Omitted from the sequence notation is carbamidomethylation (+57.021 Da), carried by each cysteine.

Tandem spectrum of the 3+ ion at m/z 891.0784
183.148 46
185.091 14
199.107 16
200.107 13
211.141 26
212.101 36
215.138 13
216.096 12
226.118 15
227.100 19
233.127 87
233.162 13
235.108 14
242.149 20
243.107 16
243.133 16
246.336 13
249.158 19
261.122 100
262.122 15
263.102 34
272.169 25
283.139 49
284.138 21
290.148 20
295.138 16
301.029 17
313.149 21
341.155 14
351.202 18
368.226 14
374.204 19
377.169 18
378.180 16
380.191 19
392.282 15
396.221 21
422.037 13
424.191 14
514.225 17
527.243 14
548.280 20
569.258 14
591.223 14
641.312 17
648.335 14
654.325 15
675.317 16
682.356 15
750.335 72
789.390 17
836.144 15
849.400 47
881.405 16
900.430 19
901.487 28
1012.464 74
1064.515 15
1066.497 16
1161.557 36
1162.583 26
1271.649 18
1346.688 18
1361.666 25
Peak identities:
a2	235.108
b2	263.102
y5	548.280
y7	750.335
y8	849.400
y9	1012.464
Sequences that fit:
#1 FDVPWGITTDQEGNVYVSDTSNAR (60%)
Measured neutral mass: 2670.213 Da

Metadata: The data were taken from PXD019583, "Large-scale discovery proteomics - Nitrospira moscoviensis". Sampled organism(s): Nitrospira moscoviensis. Experimental condition: run type: fraction series; strain: M-1; genome: NZ_CP011801.1; material: cells; medium: NOB mineral salts medium with nitrite; setting: membrane bioreactor, steady state; extract: soluble protein fraction, high pH reversed-phase fractionated; fraction: high pH fraction 6. The protein sample was treated with trypsin for digestion. Recorded on Q Exactive.